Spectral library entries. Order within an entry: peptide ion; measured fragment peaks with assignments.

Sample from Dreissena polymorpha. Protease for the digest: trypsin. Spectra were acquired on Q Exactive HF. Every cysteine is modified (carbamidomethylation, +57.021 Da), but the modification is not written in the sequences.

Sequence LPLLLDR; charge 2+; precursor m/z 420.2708
[726.4500, 10] "y(6)";
[629.3982, 36] "y(5)";
[623.3139, 6];
[622.3102, 5];
[612.3756, 2] "y(5)-17";
[516.3140, 52] "y(4)";
[504.1754, 1];
[499.2834, 1] "y(4)-17";
[475.2416, 5];
[409.3164, 2];
[403.2303, 16] "y(3)";
[386.2039, 1] "y(3)-17";
[363.7288, 25] "y(6)^2+";
[357.2191, 1];
[324.2276, 6] "b(3)";
[312.1769, 4];
[295.1516, 1];
[290.1458, 2] "y(2)";
[273.1204, 4] "y(2)-17";
[229.1176, 2] "internal LD";
[227.1756, 2] "internal LL";
[227.1024, 4];
[211.1442, 32] "b(2)";
[201.1234, 3] "internal LD-28";
[199.1807, 2] "internal LL-28";
[199.1077, 8];
[183.1493, 46] "a(2)";
[175.1190, 30] "y(1)";
[169.0607, 2];
[159.0914, 1];
[158.0930, 1] "y(1)-17";
[149.0235, 2];
[143.1185, 2];
[141.0662, 2];
[136.0759, 5];
[129.1025, 18];
[126.0554, 1];
[120.0809, 11];
[116.0711, 1];
[112.0874, 2] "immonium R-17";
[110.0716, 5];
[102.0550, 2];
[88.0400, 1] "immonium D";
[86.0970, 79] "immonium L/I";
[84.0813, 11];
[84.0449, 10];
[72.0815, 2];
[71.0863, 1];
[70.0658, 100] "immonium P"
Posterior probability: 99%

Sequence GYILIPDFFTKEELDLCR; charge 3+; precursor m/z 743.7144
[1669.7767, 15] "y(13)";
[1457.6897, 7] "y(11)";
[1310.6246, 33] "y(10)";
[1222.5638, 6];
[1194.6012, 6];
[1163.5684, 49] "y(9)";
[1081.4869, 16];
[1080.5248, 5];
[1062.5269, 41] "y(8)";
[934.4323, 57] "y(7)";
[916.4273, 7] "y(7)-18";
[891.9322, 18] "y(14)^2+";
[883.4227, 5] "y(14)-17^2+";
[865.4062, 8];
[835.4021, 86] "y(13)^2+";
[826.3918, 6] "y(13)-18^2+";
[806.3806, 7];
[805.3940, 27] "y(6)";
[786.8666, 14] "y(12)^2+";
[738.3782, 14];
[729.3580, 31] "y(11)^2+";
[712.3598, 5];
[676.3433, 19] "y(5)";
[582.2882, 7] "y(9)^2+";
[563.2612, 8] "y(4)";
[507.2235, 9] "internal PDFF";
[479.2254, 8];
[448.2322, 40] "y(3)";
[447.2596, 21] "b(4)";
[439.2575, 5] "internal LIPD";
[419.2646, 17] "a(4)";
[360.1553, 43] "internal PDF";
[334.1760, 100] "b(3)";
[334.1338, 5];
[295.1459, 4] "internal FF";
[289.1547, 15];
[284.1949, 4];
[267.1489, 6] "internal FF-28";
[240.1322, 5];
[240.0994, 5];
[230.1497, 7] "internal TK";
[229.1180, 5] "internal LD";
[228.1354, 5];
[227.1751, 27] "internal IL";
[221.0919, 56] "b(2)";
[213.0871, 58] "internal PD";
[201.1235, 18] "internal LD-28";
[199.1810, 37] "internal IL-28";
[199.0730, 5];
[193.0972, 64] "a(2)";
[187.1450, 4];
[185.1654, 5];
[185.0933, 4] "internal PD-28";
[183.1481, 8];
[175.1189, 37] "y(1)";
[159.0912, 14]
Posterior probability: 99%

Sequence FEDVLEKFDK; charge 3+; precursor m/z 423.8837
[779.4332, 13] "y(6)";
[666.3463, 7] "y(5)";
[648.3323, 2] "y(5)-18";
[633.3223, 2];
[538.2986, 1];
[537.3018, 7] "y(4)";
[520.2383, 1] "internal EKFD";
[518.2948, 1] "internal LEKF";
[500.2859, 2];
[409.2100, 9] "y(3)";
[405.2118, 2] "internal EKF";
[392.1459, 4] "b(3)";
[391.1955, 1] "y(3)-18";
[390.2179, 2] "y(6)^2+";
[328.1869, 1] "internal DVL";
[326.1342, 1];
[298.1374, 2];
[277.1176, 2] "b(2)";
[262.1389, 5] "y(2)";
[258.1418, 1];
[249.1229, 12] "a(2)";
[245.0772, 10] "internal ED";
[240.1335, 4];
[227.0671, 2] "internal ED-18";
[215.1021, 4] "internal DV";
[199.0701, 2];
[187.1082, 14] "internal DV-28";
[186.0913, 2];
[185.1644, 2];
[181.0614, 2];
[147.1127, 9] "y(1)";
[136.0757, 2];
[130.0861, 5] "y(1)-17";
[129.1024, 16] "y(1)-18";
[120.0810, 100] "immonium F";
[104.0528, 1];
[103.0545, 3];
[102.0552, 4] "immonium E"
Posterior probability: 99%

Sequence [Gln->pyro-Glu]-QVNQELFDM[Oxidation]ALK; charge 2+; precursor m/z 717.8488
[1003.4890, 11];
[982.4943, 39] "y(8)";
[964.4744, 11] "y(8)-18";
[918.5002, 37];
[856.4166, 10];
[853.4509, 69] "y(7)";
[790.4302, 11];
[789.4478, 57] "y(7)-64";
[740.3656, 99] "y(6)";
[676.3639, 64] "y(6)-64";
[593.2952, 71] "y(5)";
[582.2507, 62] "b(5)";
[565.2247, 34] "b(5)-17";
[548.1999, 11];
[529.2969, 26] "y(5)-64";
[481.1740, 20] "internal FDM[Oxidation]A";
[478.2671, 32] "y(4)";
[453.2080, 57] "b(4)";
[436.1807, 23] "b(4)-17";
[414.2685, 24] "y(4)-64";
[372.1479, 20] "internal NQE";
[355.1224, 30];
[342.1776, 59] "internal VNQ";
[337.1119, 11];
[334.1048, 21] "internal DM[Oxidation]A";
[331.2330, 29] "y(3)";
[327.1273, 9];
[325.1496, 83] "b(3)";
[310.1018, 9];
[260.1958, 35] "y(2)";
[258.1106, 35];
[243.1084, 54] "internal NQ";
[242.1486, 44];
[241.0814, 11];
[231.1150, 9];
[228.1340, 18];
[226.1180, 11];
[226.0821, 40];
[215.1385, 16];
[211.1071, 55] "b(2)";
[201.1220, 25];
[197.1276, 30];
[185.1647, 11];
[185.1273, 8] "internal AL";
[183.1485, 11];
[183.1125, 100] "a(2)";
[175.1183, 47];
[173.1281, 10];
[169.1335, 36];
[159.0903, 32];
[155.0806, 10];
[147.1123, 63] "y(1)";
[136.0755, 47];
[133.0425, 11];
[132.0763, 31];
[130.0862, 46] "y(1)-17";
[130.0651, 10];
[129.1021, 75] "y(1)-18";
[129.0657, 9];
[127.0862, 22];
[120.0808, 98] "immonium F";
[110.0713, 59];
[102.0552, 9] "immonium E";
[101.0709, 25] "immonium Q"
Posterior probability: 99%